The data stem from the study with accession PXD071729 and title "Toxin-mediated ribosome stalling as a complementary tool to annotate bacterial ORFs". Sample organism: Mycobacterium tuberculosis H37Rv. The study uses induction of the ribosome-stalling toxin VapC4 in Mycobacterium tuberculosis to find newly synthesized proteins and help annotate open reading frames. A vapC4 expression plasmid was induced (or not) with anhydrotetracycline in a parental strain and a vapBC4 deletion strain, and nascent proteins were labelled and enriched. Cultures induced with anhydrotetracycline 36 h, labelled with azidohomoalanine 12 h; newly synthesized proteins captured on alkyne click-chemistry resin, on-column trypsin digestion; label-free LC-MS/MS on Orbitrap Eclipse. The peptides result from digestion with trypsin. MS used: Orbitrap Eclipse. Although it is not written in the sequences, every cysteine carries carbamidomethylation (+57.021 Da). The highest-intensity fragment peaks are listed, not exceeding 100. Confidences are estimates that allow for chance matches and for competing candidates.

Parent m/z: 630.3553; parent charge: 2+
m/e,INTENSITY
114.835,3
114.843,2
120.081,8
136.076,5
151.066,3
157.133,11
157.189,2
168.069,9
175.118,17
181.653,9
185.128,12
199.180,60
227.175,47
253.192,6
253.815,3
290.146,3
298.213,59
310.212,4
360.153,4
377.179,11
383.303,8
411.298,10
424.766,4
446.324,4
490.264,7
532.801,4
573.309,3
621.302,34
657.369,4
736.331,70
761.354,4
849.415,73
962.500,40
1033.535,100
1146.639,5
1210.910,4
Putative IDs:
1. LLALIDMLSDR - 0.99
Mods: none
Intensity explained: 87%
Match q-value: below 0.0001
Source protein: Possible transcriptional regulatory protein (Rv0348, O06299)
Protein positions: 125-135
Taxon: Mycobacterium tuberculosis
Neutral mass: 1258.696 Da
Ion assignments: [(157.133, "internal-LA-CO"), (175.118, "y1"), (185.128, "internal-LA"), (199.180, "a2"), (227.175, "b2"), (290.146, "y2"), (298.213, "b3"), (360.153, "y3-NH3"), (377.179, "y3"), (383.303, "a4"), (411.298, "b4"), (490.264, "y4"), (621.302, "y5"), (736.331, "y6"), (849.415, "y7"), (962.500, "y8"), (1033.535, "y9")]